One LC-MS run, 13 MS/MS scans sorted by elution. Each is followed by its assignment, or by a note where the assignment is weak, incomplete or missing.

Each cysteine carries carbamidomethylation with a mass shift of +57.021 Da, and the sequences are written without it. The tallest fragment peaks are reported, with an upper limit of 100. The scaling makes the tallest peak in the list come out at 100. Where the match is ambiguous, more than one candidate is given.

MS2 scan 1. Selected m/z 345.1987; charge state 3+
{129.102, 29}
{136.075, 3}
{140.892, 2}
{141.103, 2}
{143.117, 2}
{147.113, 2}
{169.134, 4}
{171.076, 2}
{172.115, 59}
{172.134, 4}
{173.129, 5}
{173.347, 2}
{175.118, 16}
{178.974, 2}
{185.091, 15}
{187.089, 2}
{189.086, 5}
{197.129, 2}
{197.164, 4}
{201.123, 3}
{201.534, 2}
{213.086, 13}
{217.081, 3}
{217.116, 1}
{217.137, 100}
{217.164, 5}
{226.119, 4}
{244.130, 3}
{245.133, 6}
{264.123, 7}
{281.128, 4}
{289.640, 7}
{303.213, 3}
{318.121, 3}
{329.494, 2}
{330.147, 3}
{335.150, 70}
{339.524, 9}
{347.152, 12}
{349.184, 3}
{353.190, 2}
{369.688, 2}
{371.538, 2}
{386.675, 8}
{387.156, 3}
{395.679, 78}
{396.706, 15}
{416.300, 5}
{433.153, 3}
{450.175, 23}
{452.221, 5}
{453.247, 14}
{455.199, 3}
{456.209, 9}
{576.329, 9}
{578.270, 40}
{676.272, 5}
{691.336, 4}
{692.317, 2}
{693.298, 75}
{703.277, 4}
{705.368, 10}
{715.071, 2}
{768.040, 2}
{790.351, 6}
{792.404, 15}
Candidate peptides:
1. KLSECLKR	high, 90%
Formula: C43H80N14O13S
Calculated monoisotopic mass: 1032.5750 Da
Matched intensity: 13%
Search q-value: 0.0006
Protein match: Apoptosis regulator BAX (BAX, Q07812)
Precursor neutral mass: 1032.574 Da
Annotation:
ion	m/z
y1	175.118
y6	792.404
y6++	396.706
y7++	453.247
y5	705.368
y4	576.329
prec-NH3+++	339.524
y3	416.300
y2	303.213
y5++	353.190
Another precursor seems to contribute: MLPDKDCR [z=3] - b2 245.133, y2 335.150, y3 450.175, y4 578.270, y5 693.298, y6 790.351

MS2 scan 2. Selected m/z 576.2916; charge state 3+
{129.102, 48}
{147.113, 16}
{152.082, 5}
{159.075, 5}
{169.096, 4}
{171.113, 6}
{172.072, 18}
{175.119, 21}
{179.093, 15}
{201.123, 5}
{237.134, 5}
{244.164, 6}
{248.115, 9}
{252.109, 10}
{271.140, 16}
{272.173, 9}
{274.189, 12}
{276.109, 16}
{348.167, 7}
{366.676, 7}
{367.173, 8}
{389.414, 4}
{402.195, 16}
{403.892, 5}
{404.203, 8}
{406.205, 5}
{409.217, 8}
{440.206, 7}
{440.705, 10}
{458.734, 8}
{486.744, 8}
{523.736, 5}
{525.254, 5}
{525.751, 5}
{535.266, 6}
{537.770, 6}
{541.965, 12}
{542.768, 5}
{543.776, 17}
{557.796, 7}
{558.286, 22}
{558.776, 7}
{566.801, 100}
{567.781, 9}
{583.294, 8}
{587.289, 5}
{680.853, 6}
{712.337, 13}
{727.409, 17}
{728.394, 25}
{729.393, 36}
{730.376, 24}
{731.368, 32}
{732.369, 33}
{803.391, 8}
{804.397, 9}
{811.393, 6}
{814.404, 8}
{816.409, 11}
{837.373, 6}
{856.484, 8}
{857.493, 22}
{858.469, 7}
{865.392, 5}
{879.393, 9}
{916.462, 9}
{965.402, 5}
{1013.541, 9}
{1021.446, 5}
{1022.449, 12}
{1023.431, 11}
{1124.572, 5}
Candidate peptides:
1. TQHHVEALVEHQNGK	high, 90%
Formula: C73H115N25O24
Calculated monoisotopic mass: 1725.8547 Da
Matched intensity: 19%
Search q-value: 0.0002
Protein match: Large ribosomal subunit protein uL18m (MRPL18, Q9H0U6)
Precursor neutral mass: 1725.853 Da
Annotation:
ion	m/z
y1-H2O	129.102
b7++	402.195
y1	147.113
y6	712.337
y14-H2O++	804.397
b8	916.462
b3	367.173
b7	803.391
y5	583.294
b8++	458.734
b6++	366.676
y12++	680.853
y7	811.393
y7++	406.205
y10	1124.572

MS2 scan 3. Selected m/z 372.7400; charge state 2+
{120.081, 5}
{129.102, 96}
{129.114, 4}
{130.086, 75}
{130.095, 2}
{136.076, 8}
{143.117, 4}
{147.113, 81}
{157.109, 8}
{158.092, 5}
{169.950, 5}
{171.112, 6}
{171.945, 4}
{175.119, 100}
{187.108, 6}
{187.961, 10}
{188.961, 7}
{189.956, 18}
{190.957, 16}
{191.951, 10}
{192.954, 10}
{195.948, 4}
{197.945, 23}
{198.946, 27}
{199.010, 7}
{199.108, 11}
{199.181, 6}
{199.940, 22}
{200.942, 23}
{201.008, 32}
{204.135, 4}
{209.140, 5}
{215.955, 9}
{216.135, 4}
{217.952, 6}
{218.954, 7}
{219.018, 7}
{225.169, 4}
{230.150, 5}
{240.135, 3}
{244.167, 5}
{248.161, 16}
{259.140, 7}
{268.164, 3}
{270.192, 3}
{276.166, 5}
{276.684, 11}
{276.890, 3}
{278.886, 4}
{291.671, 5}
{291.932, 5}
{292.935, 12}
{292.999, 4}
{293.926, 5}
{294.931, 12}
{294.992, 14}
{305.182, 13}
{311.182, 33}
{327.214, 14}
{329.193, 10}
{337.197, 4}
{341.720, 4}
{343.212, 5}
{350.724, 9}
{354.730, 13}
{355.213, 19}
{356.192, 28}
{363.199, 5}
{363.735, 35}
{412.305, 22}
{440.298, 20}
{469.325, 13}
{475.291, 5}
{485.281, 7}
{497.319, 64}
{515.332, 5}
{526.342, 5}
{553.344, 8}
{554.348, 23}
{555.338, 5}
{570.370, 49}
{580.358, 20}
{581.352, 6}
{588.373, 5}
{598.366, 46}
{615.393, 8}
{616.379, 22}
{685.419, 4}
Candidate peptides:
1. RLGIGTK	very high, 99%
Formula: C32H61N11O9
Calculated monoisotopic mass: 743.4654 Da
Matched intensity: 44%
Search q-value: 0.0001
Protein match: N-alpha-acetyltransferase 50 (NAA50, Q9GZZ1)
Precursor neutral mass: 743.465 Da
Annotation:
ion	m/z
y1-H2O	129.102
y1	147.113
y1-NH3	130.086
b5	497.319
a6	570.370
b6	598.366
prec-H2O++	363.735
a4	412.305
b6-H2O	580.358
b4	440.298
y2	248.161
b3	327.214
a5	469.325
y3	305.182
y6	588.373
y2-H2O	230.150
y5	475.291
a1	129.114
b2	270.192

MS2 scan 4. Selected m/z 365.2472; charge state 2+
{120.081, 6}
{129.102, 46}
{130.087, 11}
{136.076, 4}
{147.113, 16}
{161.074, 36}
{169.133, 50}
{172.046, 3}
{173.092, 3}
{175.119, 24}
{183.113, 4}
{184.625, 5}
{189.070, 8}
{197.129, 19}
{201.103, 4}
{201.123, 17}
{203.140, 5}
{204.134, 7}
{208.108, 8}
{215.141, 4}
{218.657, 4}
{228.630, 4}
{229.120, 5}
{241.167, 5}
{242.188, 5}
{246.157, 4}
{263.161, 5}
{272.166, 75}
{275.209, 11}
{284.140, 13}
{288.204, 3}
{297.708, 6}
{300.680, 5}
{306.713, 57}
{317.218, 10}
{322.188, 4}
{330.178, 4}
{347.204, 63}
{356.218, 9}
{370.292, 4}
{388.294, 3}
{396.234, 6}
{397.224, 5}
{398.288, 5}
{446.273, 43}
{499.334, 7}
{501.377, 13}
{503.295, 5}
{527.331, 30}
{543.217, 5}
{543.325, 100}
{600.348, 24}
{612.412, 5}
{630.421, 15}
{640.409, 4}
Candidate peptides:
1. VTVLLGK	high, 95%
Formula: C34H64N8O9
Calculated monoisotopic mass: 728.4796 Da
Matched intensity: 15%
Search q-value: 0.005
Protein match: Protein NLRC5 (NLRC5, Q86WI3)
Precursor neutral mass: 728.480 Da
Annotation:
ion	m/z
y1-H2O	129.102
b2	201.123
y1	147.113
y6	630.421
y1-NH3	130.087
y3	317.218
y2	204.134
y6-H2O	612.412
b2-H2O	183.113

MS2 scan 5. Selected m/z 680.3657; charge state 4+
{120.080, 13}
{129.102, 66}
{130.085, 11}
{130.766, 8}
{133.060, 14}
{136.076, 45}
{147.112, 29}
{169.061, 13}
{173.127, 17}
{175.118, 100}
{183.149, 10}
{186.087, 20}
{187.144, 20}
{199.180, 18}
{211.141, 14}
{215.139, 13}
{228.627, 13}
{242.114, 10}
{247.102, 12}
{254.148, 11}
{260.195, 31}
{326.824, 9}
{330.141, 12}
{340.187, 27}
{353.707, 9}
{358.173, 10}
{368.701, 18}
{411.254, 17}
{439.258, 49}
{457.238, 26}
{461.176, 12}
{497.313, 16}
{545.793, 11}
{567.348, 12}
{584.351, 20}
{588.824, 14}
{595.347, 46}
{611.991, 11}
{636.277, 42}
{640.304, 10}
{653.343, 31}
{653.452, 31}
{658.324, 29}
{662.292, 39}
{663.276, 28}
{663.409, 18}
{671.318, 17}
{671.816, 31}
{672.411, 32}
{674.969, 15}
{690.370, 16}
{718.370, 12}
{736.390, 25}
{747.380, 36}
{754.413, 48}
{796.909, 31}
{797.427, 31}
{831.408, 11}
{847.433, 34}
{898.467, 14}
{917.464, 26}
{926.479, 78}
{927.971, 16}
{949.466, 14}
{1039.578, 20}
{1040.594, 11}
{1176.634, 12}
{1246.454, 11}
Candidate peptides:
1. KAEAGPVTLGTTVDTTHLENVSPRPK	high, 90%
Formula: C117H196N34O40
Calculated monoisotopic mass: 2717.4348 Da
Matched intensity: 37%
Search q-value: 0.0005
Protein match: Actin filament-associated protein 1-like 2 (AFAP1L2, Q8N4X5)
Precursor neutral mass: 2717.434 Da
Annotation:
ion	m/z
y17++	926.479
y1-H2O	129.102
b8	754.413
y13++	747.380
y15++	847.433
y14++	796.909
y23+++	797.427
y1	147.112
y17-H2O++	917.464
b5	457.238
b8-H2O	736.390
y5	584.351
y9	1039.578
b8-H2O++	368.701
internal-PVTL	411.254
y4	497.313
y10++	588.824
y10	1176.634
internal-GPV	254.148
b17-H2O++	831.408
y1-NH3	130.085

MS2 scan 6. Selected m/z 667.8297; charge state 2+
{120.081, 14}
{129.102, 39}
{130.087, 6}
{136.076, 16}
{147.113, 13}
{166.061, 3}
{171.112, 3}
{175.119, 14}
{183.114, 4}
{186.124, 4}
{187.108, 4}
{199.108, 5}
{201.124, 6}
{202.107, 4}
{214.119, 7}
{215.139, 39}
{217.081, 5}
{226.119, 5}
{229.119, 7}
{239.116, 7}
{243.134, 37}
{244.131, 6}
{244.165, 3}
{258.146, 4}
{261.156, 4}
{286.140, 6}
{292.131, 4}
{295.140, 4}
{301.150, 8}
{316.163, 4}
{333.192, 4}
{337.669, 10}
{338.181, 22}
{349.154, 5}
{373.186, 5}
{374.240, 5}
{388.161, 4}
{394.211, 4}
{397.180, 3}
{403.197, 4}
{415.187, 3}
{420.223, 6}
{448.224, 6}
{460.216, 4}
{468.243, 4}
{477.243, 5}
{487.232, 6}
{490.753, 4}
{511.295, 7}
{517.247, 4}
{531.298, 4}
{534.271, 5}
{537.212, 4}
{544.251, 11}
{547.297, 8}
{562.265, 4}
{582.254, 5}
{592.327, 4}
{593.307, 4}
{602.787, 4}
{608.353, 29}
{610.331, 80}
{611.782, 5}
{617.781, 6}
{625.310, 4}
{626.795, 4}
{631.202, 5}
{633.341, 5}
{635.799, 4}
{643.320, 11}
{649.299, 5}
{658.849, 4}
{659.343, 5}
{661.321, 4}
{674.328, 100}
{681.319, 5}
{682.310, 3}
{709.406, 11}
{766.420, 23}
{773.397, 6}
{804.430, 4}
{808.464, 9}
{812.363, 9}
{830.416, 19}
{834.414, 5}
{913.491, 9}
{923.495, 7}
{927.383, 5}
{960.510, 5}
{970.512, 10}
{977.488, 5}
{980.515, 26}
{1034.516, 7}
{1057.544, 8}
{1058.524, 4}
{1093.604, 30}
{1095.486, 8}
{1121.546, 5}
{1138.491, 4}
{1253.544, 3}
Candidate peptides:
1. GGVSGFGVPPASM[+15.9949]R	very high, 99%
Formula: C57H91N17O18S
Calculated monoisotopic mass: 1333.6449 Da
Matched intensity: 39%
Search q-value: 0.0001
Protein match: Derlin-1 (DERL1, Q9BUN8)
Precursor neutral mass: 1333.645 Da
Annotation:
ion	m/z
y6	674.328
y6-CH4SO	610.331
y8-CH4SO	766.420
y8	830.416
Imm-F	120.081
y1	175.119
b7-H2O	544.251
b8-H2O	643.320
y10-CH4SO	970.512
y9-CH4SO	913.491
y11-CH4SO	1057.544
b4	301.150
y10	1034.516
b3	214.119
y7	773.397
internal-GVS	244.131
b6-H2O	487.232
y11	1121.546
y9	977.488
internal-GVS-H2O	226.119
a3	186.124
b8	661.321
b7	562.265
internal-SGF	292.131
Another precursor seems to contribute: IELGDVTPHNIK [z=2] - y1 147.113, b2 243.134, y3 374.240, y4 511.295, y5 608.353, y7 808.464, y8 923.495, y9 980.515, y10 1093.604

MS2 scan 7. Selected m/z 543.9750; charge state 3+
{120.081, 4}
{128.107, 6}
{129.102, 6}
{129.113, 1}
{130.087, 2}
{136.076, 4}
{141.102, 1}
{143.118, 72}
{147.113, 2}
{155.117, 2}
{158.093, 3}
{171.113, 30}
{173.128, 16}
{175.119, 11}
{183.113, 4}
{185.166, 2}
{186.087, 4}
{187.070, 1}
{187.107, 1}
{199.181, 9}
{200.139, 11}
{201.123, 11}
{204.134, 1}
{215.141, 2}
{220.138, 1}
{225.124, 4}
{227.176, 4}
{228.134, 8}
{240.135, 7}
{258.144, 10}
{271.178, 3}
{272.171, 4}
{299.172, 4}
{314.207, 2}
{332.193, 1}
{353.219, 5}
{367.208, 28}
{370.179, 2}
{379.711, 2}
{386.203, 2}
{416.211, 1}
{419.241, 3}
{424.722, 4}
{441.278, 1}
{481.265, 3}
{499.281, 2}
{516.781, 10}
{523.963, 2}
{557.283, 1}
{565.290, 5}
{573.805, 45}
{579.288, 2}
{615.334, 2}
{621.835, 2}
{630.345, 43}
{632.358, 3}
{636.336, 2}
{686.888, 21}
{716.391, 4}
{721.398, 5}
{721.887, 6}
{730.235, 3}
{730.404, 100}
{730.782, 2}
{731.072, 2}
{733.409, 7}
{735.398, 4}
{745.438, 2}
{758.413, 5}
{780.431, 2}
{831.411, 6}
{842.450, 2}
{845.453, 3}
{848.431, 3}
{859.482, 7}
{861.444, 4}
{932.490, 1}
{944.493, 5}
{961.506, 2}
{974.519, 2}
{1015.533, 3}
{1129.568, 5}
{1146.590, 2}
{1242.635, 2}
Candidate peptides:
1. AVSLINAIDTGRFPR	very high, 99%
Formula: C72H120N22O21
Calculated monoisotopic mass: 1628.8998 Da
Matched intensity: 84%
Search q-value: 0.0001
Protein match: COMM domain-containing protein 10 (COMMD10, Q9Y6G5)
Precursor neutral mass: 1628.903 Da
Annotation:
ion	m/z
y13++	730.404
a2	143.118
y10++	573.805
y11++	630.345
b2	171.113
y6++	367.208
y12++	686.888
internal-SL-CO	173.128
internal-SL	201.123
y1	175.119
internal-IN-CO	200.139
b3	258.144
y9++	516.781
internal-LI-CO	199.181
internal-IN	228.134
b3-H2O	240.135
y6	733.409
y7-NH3	831.411
y13-NH3++	721.887
y13-H2O++	721.398
b4-H2O	353.219
y10-NH3	1129.568
y10-NH3++	565.290
y8-NH3	944.493
internal-LI	227.176
Imm-F	120.081
internal-INA	299.172
y7++	424.722
internal-NA	186.087
internal-SL-H2O	183.113
y2	272.171
y6-NH3	716.391
y5	632.358
y9-NH3	1015.533
y1-NH3	158.093
y3	419.241
y8++	481.265
y7	848.431
y11-NH3++	621.835
y10	1146.590
y5-NH3	615.334
internal-SLI	314.207
y7-NH3++	416.211
internal-VS	187.107
Imm-R	129.113

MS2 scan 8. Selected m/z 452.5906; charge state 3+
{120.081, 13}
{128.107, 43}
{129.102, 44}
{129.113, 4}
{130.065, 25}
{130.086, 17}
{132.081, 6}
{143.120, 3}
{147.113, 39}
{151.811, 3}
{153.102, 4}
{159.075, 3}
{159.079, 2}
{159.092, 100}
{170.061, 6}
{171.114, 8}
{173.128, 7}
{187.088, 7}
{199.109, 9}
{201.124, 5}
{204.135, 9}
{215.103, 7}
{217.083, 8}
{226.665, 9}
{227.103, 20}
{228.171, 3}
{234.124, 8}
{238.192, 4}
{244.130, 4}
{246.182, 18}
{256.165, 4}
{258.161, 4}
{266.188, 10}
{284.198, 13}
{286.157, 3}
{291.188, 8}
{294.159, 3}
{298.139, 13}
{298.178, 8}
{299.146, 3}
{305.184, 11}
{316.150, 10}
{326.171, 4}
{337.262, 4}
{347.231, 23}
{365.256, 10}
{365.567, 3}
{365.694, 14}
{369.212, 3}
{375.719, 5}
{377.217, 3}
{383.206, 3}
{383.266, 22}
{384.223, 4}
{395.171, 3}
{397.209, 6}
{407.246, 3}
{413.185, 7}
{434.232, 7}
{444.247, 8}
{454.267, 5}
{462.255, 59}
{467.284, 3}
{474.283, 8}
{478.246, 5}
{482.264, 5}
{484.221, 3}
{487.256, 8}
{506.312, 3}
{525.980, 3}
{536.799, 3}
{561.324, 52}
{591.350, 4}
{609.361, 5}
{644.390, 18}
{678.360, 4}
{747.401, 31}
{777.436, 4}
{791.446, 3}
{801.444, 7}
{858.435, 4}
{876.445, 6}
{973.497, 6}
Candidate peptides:
1. FAASLISGVLSYK	very low, 35%
Precursor neutral mass: 1354.750 Da
Annotation:
ion	m/z
y1-H2O	129.102
y1	147.113
b8	747.401
y1-NH3	130.086
Imm-F	120.081
y5++	305.184
y3++	199.109
y3	397.209
y5	609.361
y5-H2O	591.350
y7++	377.217

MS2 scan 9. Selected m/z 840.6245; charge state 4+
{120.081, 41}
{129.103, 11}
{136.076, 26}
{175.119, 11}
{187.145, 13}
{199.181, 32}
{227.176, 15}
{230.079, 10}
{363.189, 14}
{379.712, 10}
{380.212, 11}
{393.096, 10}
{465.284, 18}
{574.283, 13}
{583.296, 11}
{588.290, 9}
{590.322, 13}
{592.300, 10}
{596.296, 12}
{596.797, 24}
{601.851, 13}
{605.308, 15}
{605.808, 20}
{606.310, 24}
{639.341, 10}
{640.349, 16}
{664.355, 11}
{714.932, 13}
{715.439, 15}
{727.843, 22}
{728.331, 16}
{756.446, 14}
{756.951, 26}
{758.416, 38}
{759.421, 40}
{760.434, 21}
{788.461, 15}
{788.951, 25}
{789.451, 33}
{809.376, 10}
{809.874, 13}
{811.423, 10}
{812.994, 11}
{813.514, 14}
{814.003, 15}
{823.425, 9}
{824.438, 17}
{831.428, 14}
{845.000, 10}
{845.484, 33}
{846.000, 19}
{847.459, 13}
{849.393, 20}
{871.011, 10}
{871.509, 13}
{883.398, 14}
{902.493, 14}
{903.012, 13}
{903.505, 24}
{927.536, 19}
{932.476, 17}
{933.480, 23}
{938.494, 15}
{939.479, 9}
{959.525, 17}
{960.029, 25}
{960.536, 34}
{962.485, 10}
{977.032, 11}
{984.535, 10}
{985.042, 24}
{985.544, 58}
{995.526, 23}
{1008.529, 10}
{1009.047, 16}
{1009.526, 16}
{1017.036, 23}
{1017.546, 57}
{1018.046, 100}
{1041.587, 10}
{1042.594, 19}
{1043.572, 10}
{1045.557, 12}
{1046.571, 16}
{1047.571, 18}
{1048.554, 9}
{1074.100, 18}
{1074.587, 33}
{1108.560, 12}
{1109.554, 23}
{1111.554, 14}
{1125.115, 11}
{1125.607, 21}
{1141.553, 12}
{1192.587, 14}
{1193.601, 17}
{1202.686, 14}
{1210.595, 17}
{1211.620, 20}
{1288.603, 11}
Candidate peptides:
1. KSDGVHTVETEVGDYM[+15.9949]FCFDNTFSTISEK	high, 90%
Formula: C145H215N35O53S2
Calculated monoisotopic mass: 3358.4646 Da
Matched intensity: 11%
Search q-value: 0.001
Protein match: Transmembrane emp24 domain-containing protein 5 (TMED5, Q9Y3A6)
Precursor neutral mass: 3358.469 Da
Annotation:
ion	m/z
Imm-F	120.081
Imm-Y	136.076
b14++	727.843
b8	824.438
y3	363.189
b15++ isotope	809.874
y10	1141.553
y11	1288.603
y1-H2O	129.103
y6	664.355
b15++	809.376
y7	811.423

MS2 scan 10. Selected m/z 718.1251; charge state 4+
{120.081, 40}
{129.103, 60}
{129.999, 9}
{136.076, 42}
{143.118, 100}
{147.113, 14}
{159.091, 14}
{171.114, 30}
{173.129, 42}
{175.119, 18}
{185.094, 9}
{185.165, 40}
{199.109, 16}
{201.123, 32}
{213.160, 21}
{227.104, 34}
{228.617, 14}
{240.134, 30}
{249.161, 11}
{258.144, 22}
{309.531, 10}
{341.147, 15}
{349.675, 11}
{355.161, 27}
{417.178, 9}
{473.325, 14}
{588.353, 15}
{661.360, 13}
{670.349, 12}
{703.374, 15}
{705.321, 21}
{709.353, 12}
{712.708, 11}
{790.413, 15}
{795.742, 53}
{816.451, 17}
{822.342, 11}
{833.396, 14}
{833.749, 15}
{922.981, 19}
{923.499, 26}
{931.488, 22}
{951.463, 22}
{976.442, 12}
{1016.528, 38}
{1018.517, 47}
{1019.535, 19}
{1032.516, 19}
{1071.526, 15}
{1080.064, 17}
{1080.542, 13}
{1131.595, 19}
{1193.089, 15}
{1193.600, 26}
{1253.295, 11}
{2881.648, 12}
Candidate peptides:
1. GISLNPEQWSQLKEQISDIDDAVRK	very high, 99%
Formula: C124H201N35O43
Calculated monoisotopic mass: 2868.4618 Da
Matched intensity: 49%
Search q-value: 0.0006
Protein match: Activated RNA polymerase II transcriptional coactivator p15 (SUB1, P53999)
Precursor neutral mass: 2868.471 Da
Annotation:
ion	m/z
a2	143.118
y1-H2O	129.103
y20+++	795.742
y9	1018.517
b2	171.114
b3-H2O	240.134
internal-PEQ	355.161
y20++ isotope	1193.600
y8	931.488
b3	258.144
y16++	922.981
y10	1131.595
y7	816.451
y18++	1080.064
y21+++	833.749
y5	588.353
y18-NH3++	1071.526
internal-NPE	341.147
y6	703.374
y20++	1193.089
y1	147.113
Imm-W	159.091
y4	473.325

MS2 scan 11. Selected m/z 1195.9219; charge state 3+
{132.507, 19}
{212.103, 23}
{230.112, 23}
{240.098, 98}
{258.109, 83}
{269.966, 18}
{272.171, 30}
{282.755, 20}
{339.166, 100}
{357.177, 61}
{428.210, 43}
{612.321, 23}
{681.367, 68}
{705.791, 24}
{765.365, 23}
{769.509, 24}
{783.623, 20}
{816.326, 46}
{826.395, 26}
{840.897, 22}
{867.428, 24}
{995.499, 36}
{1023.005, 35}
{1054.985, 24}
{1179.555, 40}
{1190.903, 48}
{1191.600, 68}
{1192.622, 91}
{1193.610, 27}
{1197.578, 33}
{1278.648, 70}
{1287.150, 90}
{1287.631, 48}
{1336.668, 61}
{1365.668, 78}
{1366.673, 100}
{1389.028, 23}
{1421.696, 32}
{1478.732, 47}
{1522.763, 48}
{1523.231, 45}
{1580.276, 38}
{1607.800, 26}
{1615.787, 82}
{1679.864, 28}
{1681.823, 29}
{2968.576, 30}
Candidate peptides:
1. [+42.0106]-AGSVADSDAVVKLDDGHLNNSLSSPVQADVYFPR	high, 90%
Formula: C155H241N43O55
Calculated monoisotopic mass: 3584.7383 Da
Matched intensity: 55%
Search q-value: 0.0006
Protein match: Galectin-related protein (LGALSL, Q3ZCW2)
Precursor neutral mass: 3584.744 Da
Annotation:
ion	m/z
y12 isotope	1366.673
b4-H2O	339.166
b3-H2O	240.098
b26-H2O++	1287.150
b3	258.109
y12	1365.668
y11	1278.648
y5	681.367
y10	1191.600
b4	357.177
b26-NH3++	1287.631
y27++	1478.732
b9	816.326
b5	428.210
y8	995.499
y2	272.171
y15	1679.864
y7	867.428
a3	230.112

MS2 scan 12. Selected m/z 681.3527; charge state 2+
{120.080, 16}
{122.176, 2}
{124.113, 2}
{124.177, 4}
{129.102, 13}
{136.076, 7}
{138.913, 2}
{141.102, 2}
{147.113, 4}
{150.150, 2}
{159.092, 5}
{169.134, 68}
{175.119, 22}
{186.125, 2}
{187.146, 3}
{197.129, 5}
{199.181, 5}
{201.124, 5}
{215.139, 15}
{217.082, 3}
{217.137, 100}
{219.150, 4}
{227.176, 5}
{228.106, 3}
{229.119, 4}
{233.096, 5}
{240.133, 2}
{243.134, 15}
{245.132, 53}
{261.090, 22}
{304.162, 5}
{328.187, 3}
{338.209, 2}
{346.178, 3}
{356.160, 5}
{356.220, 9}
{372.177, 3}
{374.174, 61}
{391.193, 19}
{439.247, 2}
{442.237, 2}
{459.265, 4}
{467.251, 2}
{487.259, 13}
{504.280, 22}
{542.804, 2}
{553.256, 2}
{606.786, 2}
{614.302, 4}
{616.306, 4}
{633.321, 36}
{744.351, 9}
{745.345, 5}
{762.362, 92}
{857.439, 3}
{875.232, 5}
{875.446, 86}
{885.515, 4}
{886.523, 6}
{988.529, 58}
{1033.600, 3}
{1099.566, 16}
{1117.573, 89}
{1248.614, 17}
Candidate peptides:
1. LMELLEEISER	very high, 99%
Formula: C58H100N14O21S
Calculated monoisotopic mass: 1360.6908 Da
Matched intensity: 80%
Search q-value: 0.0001
Protein match: N-alpha-acetyltransferase 20 (NAA20, P61599)
Precursor neutral mass: 1360.691 Da
Annotation:
ion	m/z
a2	217.137
y6	762.362
y9	1117.573
y7	875.446
b3	374.174
y8	988.529
b2	245.132
y5	633.321
y1	175.119
internal-ME	261.090
y4	504.280
y3	391.193
y10	1248.614
y9-H2O	1099.566
internal-EL-CO	215.139
internal-EL	243.134
b4	487.259
y6-H2O	744.351
internal-ELL	356.220
internal-ME-CO	233.096
b3-H2O	356.160
internal-LL	227.176
internal-IS	201.124
internal-LL-CO	199.181
y2	304.162
a4	459.265
internal-SE	217.082
internal-LEE	372.177
a3	346.178
y7-H2O	857.439
internal-ELL-H2O	338.209

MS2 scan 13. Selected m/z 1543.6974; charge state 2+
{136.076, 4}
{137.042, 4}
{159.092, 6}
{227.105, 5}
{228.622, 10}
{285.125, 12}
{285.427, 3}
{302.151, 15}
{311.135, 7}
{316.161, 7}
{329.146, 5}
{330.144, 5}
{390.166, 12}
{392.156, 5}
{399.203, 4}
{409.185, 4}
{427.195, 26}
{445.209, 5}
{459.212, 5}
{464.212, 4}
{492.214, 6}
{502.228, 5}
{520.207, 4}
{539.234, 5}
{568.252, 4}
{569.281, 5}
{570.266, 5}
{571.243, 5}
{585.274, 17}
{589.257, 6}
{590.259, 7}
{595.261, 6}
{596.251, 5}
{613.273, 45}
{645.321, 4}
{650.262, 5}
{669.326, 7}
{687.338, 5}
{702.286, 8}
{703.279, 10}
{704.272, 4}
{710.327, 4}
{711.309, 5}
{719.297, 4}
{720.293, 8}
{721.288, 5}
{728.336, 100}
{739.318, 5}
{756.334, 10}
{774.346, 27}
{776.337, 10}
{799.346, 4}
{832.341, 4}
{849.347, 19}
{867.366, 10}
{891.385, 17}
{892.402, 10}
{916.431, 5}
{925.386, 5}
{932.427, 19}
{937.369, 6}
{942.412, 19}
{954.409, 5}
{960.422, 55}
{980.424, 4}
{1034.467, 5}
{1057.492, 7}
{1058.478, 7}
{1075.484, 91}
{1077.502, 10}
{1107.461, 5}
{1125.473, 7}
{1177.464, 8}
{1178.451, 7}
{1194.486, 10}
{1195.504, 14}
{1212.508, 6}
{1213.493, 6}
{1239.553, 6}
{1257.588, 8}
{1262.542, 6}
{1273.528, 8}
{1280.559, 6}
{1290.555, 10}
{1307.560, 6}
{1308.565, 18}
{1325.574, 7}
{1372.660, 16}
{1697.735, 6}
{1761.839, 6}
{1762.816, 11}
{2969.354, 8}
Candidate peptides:
1. EAQYNNFSGNSLPEYPTVPSYPGSGQWP	high, 90%
Formula: C140H192N34O46
Calculated monoisotopic mass: 3085.3730 Da
Matched intensity: 62%
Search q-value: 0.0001
Protein match: Secretory carrier-associated membrane protein 4 (SCAMP4, Q969E2)
Precursor neutral mass: 3085.380 Da
Annotation:
ion	m/z
y7	728.336
y10	1075.484
y9-H2O	960.422
y6-H2O	613.273
internal-PGSGQ	427.195
b7-H2O	849.347
b12-NH3	1308.565
y8	891.385
y13	1372.660
y2	302.151
internal-PEY	390.166
b6-NH3	703.279
b11-H2O	1194.486
b7	867.366
b6	720.293
y12-H2O	1257.588
b6-H2O	702.286
b10	1125.473
y10-H2O	1057.492
y10-NH3	1058.478
b12	1325.574
b3-H2O	311.135
b8-NH3	937.369
Imm-W	159.092
b12-H2O	1307.560
y16	1761.839
b15-NH3	1697.735
b11	1212.508
b4	492.214
b3	329.146
internal-PSYPG	502.228
b8	954.409
internal-GSGQ	330.144
b10-H2O	1107.461
internal-PE	227.105
internal-YNN	392.156
y7-NH3	711.309
internal-PEYPTV	687.338
internal-PSYP	445.209
Imm-Y	136.076
y7-H2O	710.327

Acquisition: The material is from Homo sapiens. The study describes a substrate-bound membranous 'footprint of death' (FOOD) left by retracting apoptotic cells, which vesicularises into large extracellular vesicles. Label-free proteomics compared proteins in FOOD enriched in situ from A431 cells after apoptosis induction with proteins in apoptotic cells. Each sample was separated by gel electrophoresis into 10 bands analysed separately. Digested with trypsin. Mass spectrometer Orbitrap Eclipse, fragmentation HCD.